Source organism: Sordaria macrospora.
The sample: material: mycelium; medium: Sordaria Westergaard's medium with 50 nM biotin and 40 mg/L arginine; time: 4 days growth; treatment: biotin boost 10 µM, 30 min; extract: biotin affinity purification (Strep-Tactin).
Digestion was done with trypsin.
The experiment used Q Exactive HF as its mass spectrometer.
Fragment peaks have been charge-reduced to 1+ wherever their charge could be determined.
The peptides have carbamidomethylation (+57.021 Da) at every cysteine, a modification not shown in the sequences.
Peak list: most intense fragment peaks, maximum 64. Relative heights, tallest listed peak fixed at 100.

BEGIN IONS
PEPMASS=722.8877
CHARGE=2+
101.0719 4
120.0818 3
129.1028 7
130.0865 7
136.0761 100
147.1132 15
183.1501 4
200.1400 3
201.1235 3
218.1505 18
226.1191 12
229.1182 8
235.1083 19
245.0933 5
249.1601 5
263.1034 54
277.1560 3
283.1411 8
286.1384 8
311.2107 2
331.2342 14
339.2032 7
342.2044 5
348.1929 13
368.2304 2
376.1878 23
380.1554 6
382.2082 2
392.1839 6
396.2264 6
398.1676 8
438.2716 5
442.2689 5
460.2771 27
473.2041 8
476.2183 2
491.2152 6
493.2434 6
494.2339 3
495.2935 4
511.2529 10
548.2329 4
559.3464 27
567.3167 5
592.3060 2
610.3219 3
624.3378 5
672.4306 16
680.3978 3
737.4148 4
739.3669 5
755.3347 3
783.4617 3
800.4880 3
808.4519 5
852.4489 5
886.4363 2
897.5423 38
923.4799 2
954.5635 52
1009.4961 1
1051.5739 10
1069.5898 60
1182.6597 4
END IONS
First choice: [Formyl]-AYLDGPQIVELAK (0.85); alternatively another sequence or form (0.15)
Chemical formula: C66H105N15O21 | Protein: Uncharacterized protein (SMACR_01282, A0A8S8ZXI4) | Protein positions: 107-119 | Precursor neutral mass: 1443.761 Da
Interpreted peaks: 101.0719 is Q immonium, 129.1028 is y1-H2O, 130.0865 is y1-NH3, 136.0761 is Y immonium, 147.1132 is y1, 200.1400 is y2-H2O, 201.1235 is y2-NH3, 218.1505 is y2, 226.1191 is internal PQ, 229.1182 is internal LD, 235.1083 is a2, 245.0933 is b2-H2O, 249.1601 is internal YL-CO, 263.1034 is b2, 277.1560 is internal YL, 283.1411 is internal GPQ, 286.1384 is internal LDG, 331.2342 is y3, 339.2032 is internal PQI, 342.2044 is internal IVE, 348.1929 is a3, 376.1878 is b3, 392.1839 is internal YLD, 396.2264 is internal GPQI, 398.1676 is internal DGPQ, 438.2716 is internal PQIV, 442.2689 is y4-H2O, 460.2771 is y4, 473.2041 is b4-H2O, 491.2152 is b4, 548.2329 is b5, 559.3464 is y5, 567.3167 is internal PQIVE, 672.4306 is y6, 680.3978 is internal PQIVEL, 755.3347 is b7-H2O, 783.4617 is y7-NH3, 800.4880 is y7, 886.4363 is b8, 897.5423 is y8, 954.5635 is y9, 1051.5739 is y10-H2O, 1069.5898 is y10